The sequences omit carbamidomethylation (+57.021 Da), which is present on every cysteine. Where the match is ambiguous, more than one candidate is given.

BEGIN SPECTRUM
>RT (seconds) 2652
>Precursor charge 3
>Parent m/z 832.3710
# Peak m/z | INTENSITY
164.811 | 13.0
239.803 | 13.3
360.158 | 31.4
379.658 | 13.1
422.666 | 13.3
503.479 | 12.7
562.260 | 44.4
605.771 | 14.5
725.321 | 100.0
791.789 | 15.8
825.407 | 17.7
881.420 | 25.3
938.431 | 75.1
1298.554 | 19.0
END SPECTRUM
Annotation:
| m/z | ion |
|---|---|
| 562.260 | y6 |
| 725.321 | y7 +Y |
| 881.420 | y9 +GV |
| 938.431 | y10 +G |
| 360.158 | b3 +LDM |
| 1298.554 | b11 |
Sequence: LDMVPHLETDM[+15.9949]MQGGVYGSGGER
ID confidence: 60%
Also possible: LDMVPHLETDMM[+15.9949]QGGVYGSGGER (confidence 25%)
Localization is not certain.
Neutral mass: 2494.091 Da

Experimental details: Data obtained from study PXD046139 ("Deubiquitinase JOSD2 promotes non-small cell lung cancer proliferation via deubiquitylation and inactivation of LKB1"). The sample was prepared from Homo sapiens. The study asks how the deubiquitinase JOSD2 promotes non-small cell lung cancer growth, and it identifies LKB1 as a substrate whose kinase activity JOSD2 suppresses. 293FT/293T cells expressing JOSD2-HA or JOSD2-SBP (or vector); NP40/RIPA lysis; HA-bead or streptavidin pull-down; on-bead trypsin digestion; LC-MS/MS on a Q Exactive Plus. Recorded for this sample: material: cell lysate affinity pull-down. Proteolysis was carried out with trypsin. For these measurements the instrument was Q Exactive Plus and fragmentation was done by HCD.